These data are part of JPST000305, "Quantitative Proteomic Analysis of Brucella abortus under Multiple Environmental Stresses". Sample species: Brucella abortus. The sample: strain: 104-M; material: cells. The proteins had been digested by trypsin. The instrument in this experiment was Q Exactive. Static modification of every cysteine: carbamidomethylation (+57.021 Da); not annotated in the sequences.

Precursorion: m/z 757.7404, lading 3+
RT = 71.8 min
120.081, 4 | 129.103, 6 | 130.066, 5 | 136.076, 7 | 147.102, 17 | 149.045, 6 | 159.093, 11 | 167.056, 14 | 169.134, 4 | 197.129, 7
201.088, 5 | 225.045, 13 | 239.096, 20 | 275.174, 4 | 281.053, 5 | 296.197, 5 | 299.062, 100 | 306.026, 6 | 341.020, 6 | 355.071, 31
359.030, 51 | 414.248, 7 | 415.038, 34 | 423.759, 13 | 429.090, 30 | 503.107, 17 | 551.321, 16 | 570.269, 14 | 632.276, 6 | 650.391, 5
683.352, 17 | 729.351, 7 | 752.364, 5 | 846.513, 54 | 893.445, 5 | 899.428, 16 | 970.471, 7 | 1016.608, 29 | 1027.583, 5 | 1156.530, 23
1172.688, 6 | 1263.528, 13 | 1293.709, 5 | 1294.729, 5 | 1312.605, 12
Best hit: HDGIFLSEAEGVGLPVVYLGAK
ID confidence: very high
Modifications: none | Monoisotopic mass: 2270.1947 Da | Matched intensity: 36% | Backbone bonds with an ion: 12 of 21 | Measured neutral mass: 2270.199 Da | Order not fixed by the main ion series: H1-F5, S7-E8, P15-V16, Y18-L19, G20-K22
Fragment matches: 275.174 is y3, 551.321 is y5, 650.391 is y6, 846.513 is y8, 423.759 is y8^2+, 1016.608 is y10, 1172.688 is y12, 570.269 is b5, 683.352 is b6, 899.428 is b8, 970.471 is b9, 1156.530 is b11, 1312.605 is b13, 129.103 is y1-H2O, 752.364 is b7-H2O, 296.197 is internal PVV, 120.081 is imm. F, 136.076 is imm. Y